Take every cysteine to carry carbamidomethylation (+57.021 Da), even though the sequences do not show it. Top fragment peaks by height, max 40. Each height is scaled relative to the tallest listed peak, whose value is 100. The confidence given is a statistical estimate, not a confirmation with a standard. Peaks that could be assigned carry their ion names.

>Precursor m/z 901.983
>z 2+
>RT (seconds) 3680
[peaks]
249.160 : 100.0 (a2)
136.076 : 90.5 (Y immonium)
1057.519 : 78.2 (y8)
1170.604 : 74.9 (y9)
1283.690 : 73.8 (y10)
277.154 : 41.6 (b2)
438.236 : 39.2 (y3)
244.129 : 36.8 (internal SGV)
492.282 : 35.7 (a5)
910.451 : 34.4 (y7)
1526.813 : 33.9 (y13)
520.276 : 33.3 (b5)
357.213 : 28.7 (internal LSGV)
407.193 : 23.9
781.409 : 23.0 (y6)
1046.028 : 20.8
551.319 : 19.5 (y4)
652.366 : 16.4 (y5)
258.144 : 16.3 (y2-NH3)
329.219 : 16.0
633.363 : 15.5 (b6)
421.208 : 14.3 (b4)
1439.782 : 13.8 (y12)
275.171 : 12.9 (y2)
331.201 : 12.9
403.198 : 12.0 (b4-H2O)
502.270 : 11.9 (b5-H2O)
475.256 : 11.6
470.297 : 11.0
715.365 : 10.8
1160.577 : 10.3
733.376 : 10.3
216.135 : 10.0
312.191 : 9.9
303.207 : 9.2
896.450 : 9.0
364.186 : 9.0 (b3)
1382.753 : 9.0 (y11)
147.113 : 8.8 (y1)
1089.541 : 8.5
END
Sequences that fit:
1) YLSGVILFEETLYQK, probability 99%
Modifications: none
Elemental formula: C86H131N17O25
Theoretical neutral mass: 1801.9502 Da
Explained intensity: 84%
Bonds covered: 13 of 14
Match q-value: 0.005
Precursor neutral mass: 1801.951 Da
Specificity: one end was not made by the enzyme

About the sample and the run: The protease used was trypsin. Spectra were acquired on Q Exactive HF.